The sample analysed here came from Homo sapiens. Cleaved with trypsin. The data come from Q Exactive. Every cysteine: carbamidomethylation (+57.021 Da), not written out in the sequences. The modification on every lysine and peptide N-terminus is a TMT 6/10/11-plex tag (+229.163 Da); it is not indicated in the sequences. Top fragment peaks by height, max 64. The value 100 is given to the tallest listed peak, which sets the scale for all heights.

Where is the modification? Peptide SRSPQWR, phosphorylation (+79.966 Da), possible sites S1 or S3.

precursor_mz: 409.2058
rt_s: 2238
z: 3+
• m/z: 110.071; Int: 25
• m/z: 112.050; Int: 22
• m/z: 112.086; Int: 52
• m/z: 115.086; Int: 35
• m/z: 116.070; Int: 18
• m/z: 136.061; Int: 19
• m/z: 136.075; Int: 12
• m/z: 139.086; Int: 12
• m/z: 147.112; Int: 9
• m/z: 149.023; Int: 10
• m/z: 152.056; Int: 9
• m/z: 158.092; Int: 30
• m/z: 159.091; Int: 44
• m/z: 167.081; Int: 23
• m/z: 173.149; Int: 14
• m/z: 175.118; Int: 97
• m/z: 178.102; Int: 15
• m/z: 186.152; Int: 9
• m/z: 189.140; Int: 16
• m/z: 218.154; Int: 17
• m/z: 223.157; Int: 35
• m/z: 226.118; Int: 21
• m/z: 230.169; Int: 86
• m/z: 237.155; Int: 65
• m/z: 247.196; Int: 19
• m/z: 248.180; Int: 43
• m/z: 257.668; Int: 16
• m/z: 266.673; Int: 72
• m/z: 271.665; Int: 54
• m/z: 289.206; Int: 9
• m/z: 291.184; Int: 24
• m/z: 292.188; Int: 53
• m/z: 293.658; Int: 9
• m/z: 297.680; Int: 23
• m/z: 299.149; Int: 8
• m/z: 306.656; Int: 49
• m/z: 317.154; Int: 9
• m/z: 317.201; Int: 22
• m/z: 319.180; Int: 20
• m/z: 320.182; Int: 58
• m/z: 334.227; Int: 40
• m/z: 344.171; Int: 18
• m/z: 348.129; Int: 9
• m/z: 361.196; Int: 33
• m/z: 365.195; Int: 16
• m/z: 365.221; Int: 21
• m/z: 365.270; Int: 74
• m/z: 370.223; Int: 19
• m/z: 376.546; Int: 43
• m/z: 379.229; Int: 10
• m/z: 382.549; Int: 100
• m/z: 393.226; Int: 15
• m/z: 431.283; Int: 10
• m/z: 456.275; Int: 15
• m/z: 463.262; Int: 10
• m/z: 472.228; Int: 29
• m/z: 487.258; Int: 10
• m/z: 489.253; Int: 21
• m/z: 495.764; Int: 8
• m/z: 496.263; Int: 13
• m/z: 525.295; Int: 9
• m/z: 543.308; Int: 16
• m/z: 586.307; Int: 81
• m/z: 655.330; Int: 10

A fit to b_2++ at 237.155 and b_1 at 317.201 is obtained with S3 and not with S1. The modification resides on S3; written in full, SRS(+79.97)PQWR.

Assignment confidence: high
Peaks accounted for: 175.118 (y_1), 361.196 (y_2), 489.253 (y_3), 586.307 (y_4), 293.658 (y_4++), 317.201 (b_1), 237.155 (b_2++), 158.092 (y_1-NH3), 344.171 (y_2-NH3), 472.228 (y_3-NH3), 655.330 (y_5-H3PO4), 456.275 (b_2-NH3), 271.665 (b_3-H3PO4++), 289.206 (a_1), 376.546 (prec-H3PO4+++), 112.086 (Imm-R-NH3), 159.091 (Imm-W), 230.169 (tag ion)